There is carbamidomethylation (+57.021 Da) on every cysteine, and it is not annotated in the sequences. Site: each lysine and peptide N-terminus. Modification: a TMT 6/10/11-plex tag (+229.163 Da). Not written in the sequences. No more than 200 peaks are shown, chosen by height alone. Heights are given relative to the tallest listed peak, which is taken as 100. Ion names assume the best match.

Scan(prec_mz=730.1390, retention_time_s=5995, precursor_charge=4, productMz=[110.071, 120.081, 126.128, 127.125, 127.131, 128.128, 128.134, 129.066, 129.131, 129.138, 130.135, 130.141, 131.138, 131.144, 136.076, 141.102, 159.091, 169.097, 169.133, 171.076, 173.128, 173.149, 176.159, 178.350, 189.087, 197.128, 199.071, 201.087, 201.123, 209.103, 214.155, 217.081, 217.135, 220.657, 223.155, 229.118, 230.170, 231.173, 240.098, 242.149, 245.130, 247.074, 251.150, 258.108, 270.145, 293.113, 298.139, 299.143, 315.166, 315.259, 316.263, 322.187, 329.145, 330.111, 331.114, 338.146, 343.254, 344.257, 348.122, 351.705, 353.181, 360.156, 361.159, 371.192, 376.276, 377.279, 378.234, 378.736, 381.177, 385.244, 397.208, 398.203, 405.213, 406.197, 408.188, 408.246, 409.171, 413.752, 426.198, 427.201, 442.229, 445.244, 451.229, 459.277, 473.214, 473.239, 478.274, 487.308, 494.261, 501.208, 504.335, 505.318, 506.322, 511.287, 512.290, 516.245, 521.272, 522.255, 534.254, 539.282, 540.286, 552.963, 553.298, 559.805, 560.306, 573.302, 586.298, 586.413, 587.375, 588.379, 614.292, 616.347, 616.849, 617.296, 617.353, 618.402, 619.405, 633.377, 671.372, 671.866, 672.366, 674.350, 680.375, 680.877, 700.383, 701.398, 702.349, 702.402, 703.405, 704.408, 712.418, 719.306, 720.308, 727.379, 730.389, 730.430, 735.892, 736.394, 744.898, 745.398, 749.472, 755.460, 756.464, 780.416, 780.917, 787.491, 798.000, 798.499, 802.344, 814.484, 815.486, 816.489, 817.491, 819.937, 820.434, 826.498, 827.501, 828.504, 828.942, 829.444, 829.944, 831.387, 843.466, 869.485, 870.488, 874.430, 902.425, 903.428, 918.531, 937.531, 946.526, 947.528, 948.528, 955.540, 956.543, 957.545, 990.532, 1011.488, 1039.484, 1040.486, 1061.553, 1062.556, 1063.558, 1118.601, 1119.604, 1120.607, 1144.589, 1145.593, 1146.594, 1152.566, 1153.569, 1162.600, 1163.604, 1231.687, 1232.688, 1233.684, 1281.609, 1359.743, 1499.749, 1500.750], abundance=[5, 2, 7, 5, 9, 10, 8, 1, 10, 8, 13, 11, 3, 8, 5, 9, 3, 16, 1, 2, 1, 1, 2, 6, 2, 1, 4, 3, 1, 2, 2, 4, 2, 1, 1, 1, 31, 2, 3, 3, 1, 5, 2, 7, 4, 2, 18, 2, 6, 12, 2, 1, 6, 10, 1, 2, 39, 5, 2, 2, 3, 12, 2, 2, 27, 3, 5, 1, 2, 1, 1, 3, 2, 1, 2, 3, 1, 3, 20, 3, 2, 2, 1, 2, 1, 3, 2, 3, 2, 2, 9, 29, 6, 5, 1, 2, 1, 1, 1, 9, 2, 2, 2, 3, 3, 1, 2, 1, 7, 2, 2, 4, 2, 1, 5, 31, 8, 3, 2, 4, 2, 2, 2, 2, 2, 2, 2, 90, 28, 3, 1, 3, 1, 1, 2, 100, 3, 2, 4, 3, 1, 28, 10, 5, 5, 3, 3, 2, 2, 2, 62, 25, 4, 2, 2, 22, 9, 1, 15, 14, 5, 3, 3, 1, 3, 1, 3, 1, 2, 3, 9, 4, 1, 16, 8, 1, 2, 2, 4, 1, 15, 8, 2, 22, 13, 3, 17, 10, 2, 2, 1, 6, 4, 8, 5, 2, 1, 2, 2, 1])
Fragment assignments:
| m/z | ion |
|---|---|
| 376.276 | y1 |
| 505.318 | y2 |
| 618.402 | y3 |
| 755.460 | y4 |
| 378.234 | y4++ |
| 826.498 | y5 |
| 413.752 | y5++ |
| 955.540 | y6 |
| 478.274 | y6++ |
| 1118.601 | y7 |
| 559.805 | y7++ |
| 1231.687 | y8 |
| 616.347 | y8++ |
| 1359.743 | y9 |
| 680.375 | y9++ |
| 744.898 | y10++ |
| 780.416 | y11++ |
| 828.942 | y12++ |
| 552.963 | y12+++ |
| 343.254 | b1 |
| 587.375 | b3 |
| 702.402 | b4 |
| 815.486 | b5 |
| 946.526 | b6 |
| 1061.553 | b7 |
| 1162.600 | b8 |
| 487.308 | y2-H2O |
| 937.531 | y6-H2O |
| 671.372 | y9-H2O++ |
| 671.866 | y9-NH3++ |
| 735.892 | y10-H2O++ |
| 819.937 | y12-H2O++ |
| 820.434 | y12-NH3++ |
| 1144.589 | b8-H2O |
| 315.259 | a1 |
| 787.491 | a5 |
| 918.531 | a6 |
| 141.102 | int PA-CO |
| 169.097 | int PA |
| 169.133 | int VP-CO |
| 173.128 | int TV-CO |
| 189.087 | int DT-CO |
| 197.128 | int VP |
| 199.071 | int DT-H2O |
| 201.087 | int AE |
| 201.123 | int TV |
| 209.103 | int AH |
| 214.155 | int QL-CO |
| 217.081 | int DT |
| 217.135 | int PF-CO |
| 223.155 | int HL-CO |
| 229.118 | int DL |
| 240.098 | int EQ-H2O |
| 242.149 | int QL |
| 245.130 | int PF |
| 247.074 | int MD |
| 251.150 | int HL |
| 258.108 | int EQ |
| 293.113 | int YE |
| 298.139 | int PAE |
| 322.187 | int AHL |
| 329.145 | int AEQ |
| 330.111 | int MDT-H2O |
| 338.146 | int EAH |
| 348.122 | int MDT |
| 353.181 | int EQL-H2O |
| 360.156 | int PFD |
| 371.192 | int EQL |
| 397.208 | int VPAE |
| 405.213 | int QLY |
| 406.197 | int LYE |
| 426.198 | int PAEQ |
| 442.229 | int AEQL |
| 451.229 | int EAHL |
| 473.239 | int PFDL |
| 501.208 | int YEAH |
| 534.254 | int EQLY |
| 539.282 | int PAEQL |
| 702.349 | int PAEQLY |
| 719.306 | int PFDLMD |
| 110.071 | imm H |
| 120.081 | imm F |
| 136.076 | imm Y |
| 230.170 | tag ion |
| 126.128 | reporter ion |
| 127.125 | reporter ion |
| 127.131 | reporter ion |
| 128.128 | reporter ion |
| 128.134 | reporter ion |
| 129.131 | reporter ion |
| 129.138 | reporter ion |
| 130.135 | reporter ion |
| 130.141 | reporter ion |
| 131.138 | reporter ion |
| 131.144 | reporter ion |
| 231.173 | tag ion iso1 |
| 299.143 | int PAE iso1 |
| 316.263 | a1 iso1 |
| 331.114 | int MDT-H2O iso1 |
| 344.257 | b1 iso1 |
| 361.159 | int PFD iso1 |
| 377.279 | y1 iso1 |
| 378.736 | y4++ iso1 |
| 427.201 | int PAEQ iso1 |
| 506.322 | y2 iso1 |
| 540.286 | int PAEQL iso1 |
| 553.298 | y12+++ iso1 |
| 560.306 | y7++ iso1 |
| 588.379 | b3 iso1 |
| 616.849 | y8++ iso1 |
| 619.405 | y3 iso1 |
| 672.366 | y9-NH3++ iso1 |
| 680.877 | y9++ iso1 |
| 703.405 | b4 iso1 |
| 704.408 | b4 iso2 |
| 720.308 | int PFDLMD iso1 |
| 736.394 | y10-H2O++ iso1 |
| 745.398 | y10++ iso1 |
| 756.464 | y4 iso1 |
| 780.917 | y11++ iso1 |
| 816.489 | b5 iso1 |
| 817.491 | b5 iso2 |
| 827.501 | y5 iso1 |
| 828.504 | y5 iso2 |
| 829.444 | y12++ iso1 |
| 829.944 | y12++ iso2 |
| 947.528 | b6 iso1 |
| 948.528 | b6 iso2 |
| 956.543 | y6 iso1 |
| 957.545 | y6 iso2 |
| 1062.556 | b7 iso1 |
| 1063.558 | b7 iso2 |
| 1119.604 | y7 iso1 |
| 1120.607 | y7 iso2 |
| 1145.593 | b8-H2O iso1 |
| 1146.594 | b8-H2O iso2 |
| 1163.604 | b8 iso1 |
| 1232.688 | y8 iso1 |
| 1233.684 | y8 iso2 |
Match: IPFDLMDTVPAEQLYEAHLEK
Certainty: high
Mods: only the fixed ones; Calculated monoisotopic mass: 2916.5349 Da; Mass error: -2.7 ppm; Share of listed intensity explained: 82%; Source protein: Rho GTPase-activating protein 35 (ARHGAP35, Q9NRY4); Residues: 402-422; Protein's organism: Homo sapiens

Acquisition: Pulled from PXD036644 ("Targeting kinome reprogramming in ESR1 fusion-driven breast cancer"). Species listed for the study: Homo sapiens and Mus musculus. Conditions of this sample: material: patient-derived xenograft tumor; clinical group: ER-positive breast cancer; fraction: 05. The peptides come from proteins digested with trypsin. The fragmentation method was HCD, and the measurements were made on LTQ Orbitrap.